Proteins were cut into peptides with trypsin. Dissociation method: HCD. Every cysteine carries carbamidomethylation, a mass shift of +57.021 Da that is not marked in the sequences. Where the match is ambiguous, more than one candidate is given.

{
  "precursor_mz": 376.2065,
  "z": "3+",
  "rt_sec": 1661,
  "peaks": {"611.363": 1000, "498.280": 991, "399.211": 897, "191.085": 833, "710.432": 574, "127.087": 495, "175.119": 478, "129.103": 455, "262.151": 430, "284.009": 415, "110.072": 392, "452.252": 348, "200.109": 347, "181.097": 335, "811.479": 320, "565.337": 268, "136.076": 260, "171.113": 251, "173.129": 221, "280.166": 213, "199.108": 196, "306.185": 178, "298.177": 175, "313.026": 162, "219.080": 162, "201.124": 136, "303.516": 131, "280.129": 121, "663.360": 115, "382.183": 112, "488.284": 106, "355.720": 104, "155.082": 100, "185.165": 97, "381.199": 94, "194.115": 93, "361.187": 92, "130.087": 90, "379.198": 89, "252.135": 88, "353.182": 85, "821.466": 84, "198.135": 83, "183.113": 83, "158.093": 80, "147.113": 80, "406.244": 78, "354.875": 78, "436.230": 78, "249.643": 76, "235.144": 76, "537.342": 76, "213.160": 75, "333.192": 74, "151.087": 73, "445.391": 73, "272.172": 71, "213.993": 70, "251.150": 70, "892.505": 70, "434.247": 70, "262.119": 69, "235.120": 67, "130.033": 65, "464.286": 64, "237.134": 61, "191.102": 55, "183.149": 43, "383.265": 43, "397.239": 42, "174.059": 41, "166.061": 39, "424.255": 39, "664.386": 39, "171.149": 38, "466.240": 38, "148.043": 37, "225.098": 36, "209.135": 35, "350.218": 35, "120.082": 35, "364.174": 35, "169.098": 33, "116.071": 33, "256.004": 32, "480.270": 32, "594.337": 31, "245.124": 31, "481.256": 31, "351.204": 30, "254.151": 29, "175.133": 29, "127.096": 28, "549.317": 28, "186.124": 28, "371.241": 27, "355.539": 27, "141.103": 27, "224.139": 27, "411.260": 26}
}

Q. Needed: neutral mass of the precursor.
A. First m/z − 1.00728, then × 3: 1125.598 Da.

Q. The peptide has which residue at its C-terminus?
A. R, arginine.

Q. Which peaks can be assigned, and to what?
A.
- 175.119: y1 +R
- 262.151: y2 +S
- 399.211: y3 +H
- 200.109: y3^2
- 498.280: y4 +V
- 249.643: y4^2
- 611.363: y5 +L
- 306.185: y5^2
- 710.432: y6 +V
- 355.720: y6^2
- 811.479: y7 +T
- 406.244: y7^2
- 303.516: y8^3 +P
- 219.080: b2 +M(+15.99)A
- 158.093: y1-NH3
- 245.124: y2-NH3
- 381.199: y3-H2O
- 382.183: y3-NH3
- 191.102: y3-H2O^2
- 480.270: y4-H2O
- 481.256: y4-NH3
- 594.337: y5-NH3
- 397.239: y7-H2O^2
- 155.082: b2-CH4SO
- 252.135: b3-CH4SO
- 353.182: b4-CH4SO
- 452.252: b5-CH4SO
- 565.337: b6-CH4SO
- 191.085: a2
- 354.875: parent-CH4SO^3
- 141.103: AP-CO internal
- 169.098: AP internal
- 171.113: PT-CO internal
- 173.129: TV-CO internal
- 181.097: PT-H2O internal
- 183.113: TV-H2O internal
- 185.165: VL-CO internal
- 199.108: PT internal
- 201.124: TV internal
- 213.160: VL internal
- 225.098: HS internal
- 237.134: VH internal
- 280.166: PTV-H2O internal
- 298.177: PTV internal
- 350.218: LVH internal
- 411.260: PTVL internal
- 110.072: Imm-H

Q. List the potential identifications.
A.
- M(+15.99)APTVLVHSR 99%